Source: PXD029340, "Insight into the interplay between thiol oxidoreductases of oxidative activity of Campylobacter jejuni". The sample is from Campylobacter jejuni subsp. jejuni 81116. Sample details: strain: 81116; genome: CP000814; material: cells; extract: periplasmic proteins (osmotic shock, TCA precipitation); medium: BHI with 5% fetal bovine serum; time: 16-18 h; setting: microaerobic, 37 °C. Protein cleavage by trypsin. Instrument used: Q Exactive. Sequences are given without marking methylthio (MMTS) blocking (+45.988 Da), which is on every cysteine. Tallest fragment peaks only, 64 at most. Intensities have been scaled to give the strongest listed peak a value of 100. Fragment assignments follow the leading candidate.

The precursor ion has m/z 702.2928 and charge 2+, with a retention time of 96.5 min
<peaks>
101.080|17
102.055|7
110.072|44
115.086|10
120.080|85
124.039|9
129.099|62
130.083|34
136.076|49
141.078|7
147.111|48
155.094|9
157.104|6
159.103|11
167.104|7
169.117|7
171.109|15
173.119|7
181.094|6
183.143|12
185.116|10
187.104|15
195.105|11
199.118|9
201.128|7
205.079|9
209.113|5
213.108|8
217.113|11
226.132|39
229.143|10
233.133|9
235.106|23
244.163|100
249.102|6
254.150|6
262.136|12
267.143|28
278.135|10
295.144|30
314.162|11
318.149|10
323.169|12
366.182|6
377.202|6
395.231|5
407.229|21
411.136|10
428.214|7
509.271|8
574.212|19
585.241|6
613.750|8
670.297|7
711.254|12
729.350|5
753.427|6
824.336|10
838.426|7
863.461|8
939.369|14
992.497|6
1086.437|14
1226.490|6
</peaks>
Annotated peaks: [(147.111, "y1"), (262.136, "y2"), (411.136, "y3"), (711.254, "y5"), (824.336, "y6"), (939.369, "y7"), (1086.437, "y8"), (318.149, "b3"), (1226.490, "y10-CH4SO"), (254.150, "b3-CH4SO"), (110.072, "imm H"), (120.080, "imm F"), (136.076, "imm Y")]
Call: LGM[+15.9949]FDLHYCDK [0.99]
Theoretical neutral mass: 1402.5720 Da | Error: -0.7 ppm | Intensity explained: 31% | Backbone bonds with an ion: 7 of 10 | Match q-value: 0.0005 | Protein: Alpha-1-antiproteinase (SERPINA1, P34955) | Precursor neutral mass: 1402.571 Da